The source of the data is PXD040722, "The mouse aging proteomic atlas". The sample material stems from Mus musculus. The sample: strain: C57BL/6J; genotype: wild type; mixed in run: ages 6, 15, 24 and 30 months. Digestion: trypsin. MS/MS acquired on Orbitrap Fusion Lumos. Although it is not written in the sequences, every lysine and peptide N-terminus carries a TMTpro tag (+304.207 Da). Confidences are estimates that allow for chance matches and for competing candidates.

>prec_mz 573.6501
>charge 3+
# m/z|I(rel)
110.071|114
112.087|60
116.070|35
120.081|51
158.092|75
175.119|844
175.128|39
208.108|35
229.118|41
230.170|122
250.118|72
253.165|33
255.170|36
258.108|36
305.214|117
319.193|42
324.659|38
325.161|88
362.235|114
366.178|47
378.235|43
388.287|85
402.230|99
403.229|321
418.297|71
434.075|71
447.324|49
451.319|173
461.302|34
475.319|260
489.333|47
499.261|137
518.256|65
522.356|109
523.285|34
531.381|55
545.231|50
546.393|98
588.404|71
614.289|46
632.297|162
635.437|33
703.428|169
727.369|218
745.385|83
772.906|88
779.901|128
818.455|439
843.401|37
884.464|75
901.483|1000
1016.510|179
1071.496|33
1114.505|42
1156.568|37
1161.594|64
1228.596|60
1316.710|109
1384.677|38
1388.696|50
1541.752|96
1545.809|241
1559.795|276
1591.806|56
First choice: GLLDDLRNDLDR (confidence 99%)
Theoretical neutral mass: 1717.9284 Da; Mass error: +0.1 ppm; Backbone bonds with an ion: 9 of 11; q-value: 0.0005; Taxon: Mus musculus; Measured neutral mass: 1717.928 Da; Stretches of unproven order: L6-R7, L10-D11
Marked peaks:
imm. R-NH3 112.087
y1-NH3 158.092
y1 175.119
int LD 229.118
tag ion 305.214
b1 362.235
y3 403.229
a2 447.324
b2 475.319
int DLRN 499.261
y4 518.256
b3 588.404
y5-H2O 614.289
y5 632.297
b4 703.428
b11²⁺ 772.906
b5 818.455
y7-NH3 884.464
y7 901.483
y8 1016.510
y9-NH3 1114.505
b9 1316.710